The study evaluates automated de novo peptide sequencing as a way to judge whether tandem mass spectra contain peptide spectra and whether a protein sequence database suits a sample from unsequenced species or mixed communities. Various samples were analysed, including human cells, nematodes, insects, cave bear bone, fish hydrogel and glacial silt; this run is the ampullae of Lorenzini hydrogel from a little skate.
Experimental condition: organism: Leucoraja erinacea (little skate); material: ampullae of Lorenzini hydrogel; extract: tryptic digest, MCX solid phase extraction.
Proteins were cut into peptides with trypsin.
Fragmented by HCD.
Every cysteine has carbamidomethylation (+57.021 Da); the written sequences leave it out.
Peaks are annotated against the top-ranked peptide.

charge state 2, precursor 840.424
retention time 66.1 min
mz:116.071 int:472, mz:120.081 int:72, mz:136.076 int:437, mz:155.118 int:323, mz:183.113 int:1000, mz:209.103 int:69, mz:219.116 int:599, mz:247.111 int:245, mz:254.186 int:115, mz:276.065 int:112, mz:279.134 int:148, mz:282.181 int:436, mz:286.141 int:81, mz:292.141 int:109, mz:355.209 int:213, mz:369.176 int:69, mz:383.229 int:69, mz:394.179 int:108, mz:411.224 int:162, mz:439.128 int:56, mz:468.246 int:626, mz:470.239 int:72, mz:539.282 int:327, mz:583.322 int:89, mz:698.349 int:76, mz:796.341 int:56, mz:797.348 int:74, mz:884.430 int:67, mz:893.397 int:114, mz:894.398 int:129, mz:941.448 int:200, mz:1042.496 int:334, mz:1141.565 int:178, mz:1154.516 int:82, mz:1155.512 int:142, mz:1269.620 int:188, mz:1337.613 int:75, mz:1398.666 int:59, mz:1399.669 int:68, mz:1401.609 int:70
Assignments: 155.118 a2; 183.113 b2; 209.103 internal-HA; 254.186 a3; 282.181 b3; 286.141 internal-GVE; 355.209 y3; 383.229 a4; 411.224 b4; 468.246 b5; 470.239 y4; 539.282 b6; 583.322 y5; 698.349 y6; 884.430 y7; 941.448 y8; 1042.496 y9; 1141.565 y10; 1269.620 y12; 1398.666 y13; 1399.669 y13 M+1
Top candidate: (+26)-VGVEGAVTGWDLDHAK (fairly high)
Modified residues: an acetaldehyde adduct on the N-terminus; Intensity explained: 60%; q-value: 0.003; Protein: Haptoglobin (J7FHC4); Residues: 299-314; Neutral mass: 1678.833 Da; Residues whose order the peaks leave open: V1-G2, H14-K16